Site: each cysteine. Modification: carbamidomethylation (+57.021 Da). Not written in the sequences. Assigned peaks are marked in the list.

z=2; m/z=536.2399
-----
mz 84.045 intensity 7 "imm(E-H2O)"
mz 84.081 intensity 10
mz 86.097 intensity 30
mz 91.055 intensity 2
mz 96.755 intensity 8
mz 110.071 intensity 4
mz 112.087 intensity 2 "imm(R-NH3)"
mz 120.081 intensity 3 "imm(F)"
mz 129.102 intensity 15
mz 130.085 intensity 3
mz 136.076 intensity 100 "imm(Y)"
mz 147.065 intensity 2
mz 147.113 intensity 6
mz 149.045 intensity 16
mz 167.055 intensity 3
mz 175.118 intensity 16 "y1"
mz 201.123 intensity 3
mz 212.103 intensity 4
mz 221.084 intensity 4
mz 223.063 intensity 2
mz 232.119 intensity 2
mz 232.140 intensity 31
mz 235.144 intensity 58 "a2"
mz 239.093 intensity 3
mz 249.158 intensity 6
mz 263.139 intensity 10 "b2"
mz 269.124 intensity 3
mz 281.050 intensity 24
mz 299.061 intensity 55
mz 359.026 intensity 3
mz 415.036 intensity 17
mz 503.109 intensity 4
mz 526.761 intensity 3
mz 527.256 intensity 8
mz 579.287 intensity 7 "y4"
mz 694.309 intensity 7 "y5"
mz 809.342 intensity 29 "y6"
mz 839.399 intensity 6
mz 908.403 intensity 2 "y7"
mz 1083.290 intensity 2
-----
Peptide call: YVDDQFER
Confidence: firm, 99%
Not ruled out: nothing close
Modified residues: none
Chemical formula: C47H66N12O17
Calculated mass: 1070.4669 Da
Error: -1.5 ppm
Share of listed intensity explained: 47%
Bond coverage: 5 of 7
Protein: Septin (TRIADDRAFT_63948, B3RY64)
Stretches of unproven order: Q5-E7

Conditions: Sampled organism(s): Trichoplax sp. H2. The sample: material: whole animals. The digestion used trypsin. Instrument and fragmentation method: Q Exactive, HCD.